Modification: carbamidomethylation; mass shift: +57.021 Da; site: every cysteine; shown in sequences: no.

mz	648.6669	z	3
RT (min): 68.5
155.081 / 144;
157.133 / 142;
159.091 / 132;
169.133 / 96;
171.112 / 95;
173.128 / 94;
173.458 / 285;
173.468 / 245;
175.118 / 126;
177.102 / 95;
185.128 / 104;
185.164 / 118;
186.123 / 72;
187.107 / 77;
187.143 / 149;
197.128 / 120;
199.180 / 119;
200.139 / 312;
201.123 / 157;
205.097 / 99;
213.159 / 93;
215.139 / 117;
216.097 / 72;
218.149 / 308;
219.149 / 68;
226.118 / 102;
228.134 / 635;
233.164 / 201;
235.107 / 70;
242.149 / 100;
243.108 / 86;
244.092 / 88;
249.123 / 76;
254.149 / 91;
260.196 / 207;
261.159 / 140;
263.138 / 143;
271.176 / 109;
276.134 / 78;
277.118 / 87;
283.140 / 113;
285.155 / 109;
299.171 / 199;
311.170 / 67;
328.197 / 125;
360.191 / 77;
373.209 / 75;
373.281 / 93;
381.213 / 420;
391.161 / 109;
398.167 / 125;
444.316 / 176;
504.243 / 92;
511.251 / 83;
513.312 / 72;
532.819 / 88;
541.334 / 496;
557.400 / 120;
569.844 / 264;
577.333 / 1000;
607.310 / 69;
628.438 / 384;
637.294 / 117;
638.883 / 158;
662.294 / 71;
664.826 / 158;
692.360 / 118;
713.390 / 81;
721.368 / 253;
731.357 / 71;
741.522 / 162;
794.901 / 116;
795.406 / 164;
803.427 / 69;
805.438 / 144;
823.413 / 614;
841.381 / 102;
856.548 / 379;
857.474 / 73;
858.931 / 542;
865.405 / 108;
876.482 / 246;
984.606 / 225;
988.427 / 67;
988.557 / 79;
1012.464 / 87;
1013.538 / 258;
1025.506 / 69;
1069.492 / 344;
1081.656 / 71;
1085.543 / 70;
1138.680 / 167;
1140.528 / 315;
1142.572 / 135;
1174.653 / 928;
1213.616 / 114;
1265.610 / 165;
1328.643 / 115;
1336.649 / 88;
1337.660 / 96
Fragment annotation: y2+ 218.15; y3+ 381.21; y5+ 577.33; y6+ 692.36; y7+ 805.44; y8+ 876.48; y9+ 1013.54; y10+ 1142.57; y11+ 1213.62; y11++ 607.31; y12+ 1328.64; y12++ 664.83; y13++ 721.37; y14++ 794.90; y15++ 823.41; y16++ 858.93; b3+ 228.13; b4+ 299.17; y2-NH3+ 201.12; a3+ 200.14; a4+ 271.18; GIA internal 242.15; AGF internal 276.13; PVY internal 360.19; y14++ M+1 795.41
Call: GGIAGFIDAEHALDPVYAK 99%
Chemical formula: C89H134N22O27 | Intensity explained: 38% | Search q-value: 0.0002 | Observed mass: 1942.979 Da
Another precursor seems to contribute: GVGPQDIAIAIIK [z=2] - y2+ 260.20; b4+ 311.17; y3+ 373.28; y4+ 444.32; y5+ 557.40; y6+ 628.44; y7+ 741.52; y8+ 856.55; y9+ 984.61; y10+ 1081.66; y11+ 1138.68

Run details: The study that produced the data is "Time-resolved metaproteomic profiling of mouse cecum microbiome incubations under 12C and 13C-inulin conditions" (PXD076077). Proteolysis was carried out with trypsin. Instrument: Orbitrap Fusion, HCD.